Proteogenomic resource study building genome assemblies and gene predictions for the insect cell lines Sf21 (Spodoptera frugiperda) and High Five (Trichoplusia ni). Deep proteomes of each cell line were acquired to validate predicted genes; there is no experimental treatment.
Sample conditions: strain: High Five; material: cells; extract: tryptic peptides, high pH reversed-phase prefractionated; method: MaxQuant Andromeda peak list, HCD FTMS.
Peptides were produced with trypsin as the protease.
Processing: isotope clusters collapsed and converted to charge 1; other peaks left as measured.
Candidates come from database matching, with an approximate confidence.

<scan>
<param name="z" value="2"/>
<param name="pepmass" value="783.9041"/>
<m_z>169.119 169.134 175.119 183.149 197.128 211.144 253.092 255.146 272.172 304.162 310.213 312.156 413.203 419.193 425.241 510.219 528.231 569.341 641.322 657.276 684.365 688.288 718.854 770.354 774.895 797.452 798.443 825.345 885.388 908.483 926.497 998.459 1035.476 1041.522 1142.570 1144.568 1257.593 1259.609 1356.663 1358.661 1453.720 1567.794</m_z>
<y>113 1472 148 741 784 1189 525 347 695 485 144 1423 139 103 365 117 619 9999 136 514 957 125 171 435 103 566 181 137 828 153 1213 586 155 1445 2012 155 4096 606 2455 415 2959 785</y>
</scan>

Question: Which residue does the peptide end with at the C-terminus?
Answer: Arginine (R)

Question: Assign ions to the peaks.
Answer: {"y1 +R": 175.119, "y2 +P": 272.172, "y5 +PSL": 569.341, "y6 +D": 684.365, "y7 +I": 797.452, "y8 +E": 926.497, "y9 +D": 1041.522, "y10 +T": 1142.570, "y11 +D": 1257.593, "y12 +V": 1356.663, "y13 +P": 1453.720, "b2 +IP": 211.144, "b3 +V": 310.213, "b4 +D": 425.241, "b6 +TD": 641.322, "b7 +E": 770.354, "b9 +ID": 998.459, "y2-NH3": 255.146, "y8-H2O": 908.483, "y13-NH3++": 718.854, "a2": 183.149, "p-H2O++": 774.895, "internal PV-CO": 169.134, "internal PV": 197.128, "internal PVD": 312.156, "internal PVDT": 413.203, "internal PVDTD": 528.231, "internal PVDTDE": 657.276}

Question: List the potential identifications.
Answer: IPVDTDEIDPSLPR, 99%

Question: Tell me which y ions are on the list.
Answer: y1, y2, y5, y6, y7, y8, y9, y10, y11, y12 and y13.